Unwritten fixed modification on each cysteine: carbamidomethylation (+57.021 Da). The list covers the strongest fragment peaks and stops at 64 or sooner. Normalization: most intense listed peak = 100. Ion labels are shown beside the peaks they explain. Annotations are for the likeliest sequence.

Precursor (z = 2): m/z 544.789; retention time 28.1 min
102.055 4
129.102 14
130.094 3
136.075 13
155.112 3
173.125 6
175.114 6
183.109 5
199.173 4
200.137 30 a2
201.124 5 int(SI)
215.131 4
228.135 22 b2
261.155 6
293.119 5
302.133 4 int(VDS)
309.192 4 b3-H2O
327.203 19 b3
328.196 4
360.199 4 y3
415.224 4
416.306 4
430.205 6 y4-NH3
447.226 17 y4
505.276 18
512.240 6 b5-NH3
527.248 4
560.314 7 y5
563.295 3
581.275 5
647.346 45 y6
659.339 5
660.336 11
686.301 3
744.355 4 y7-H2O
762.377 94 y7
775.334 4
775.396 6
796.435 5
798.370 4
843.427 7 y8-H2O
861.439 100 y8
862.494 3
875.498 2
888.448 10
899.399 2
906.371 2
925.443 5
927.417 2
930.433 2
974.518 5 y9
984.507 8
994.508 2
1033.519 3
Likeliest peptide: NLVDSISGQR (firm)
Mods: none; Molecular formula: C44H77N15O17; Calculated mass: 1087.5622 Da; Matched intensity: 67%; Bonds covered: 7 of 9; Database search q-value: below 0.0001; Neutral mass: 1087.563 Da; Residues the ladder does not order: G8-R10

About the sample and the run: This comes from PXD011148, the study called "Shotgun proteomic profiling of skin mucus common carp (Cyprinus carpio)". The origin of the sample is Cyprinus carpio. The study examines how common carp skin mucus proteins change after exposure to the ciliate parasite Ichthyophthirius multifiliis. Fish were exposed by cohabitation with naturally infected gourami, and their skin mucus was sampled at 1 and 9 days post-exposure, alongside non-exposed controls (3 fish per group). Conditions of this sample: material: skin mucus; treatment: Ichthyophthirius multifiliis exposure by cohabitation; time: 9 days post-exposure; group: exposed 9 days. Proteolysis: trypsin. Instrument used: TripleTOF 5600.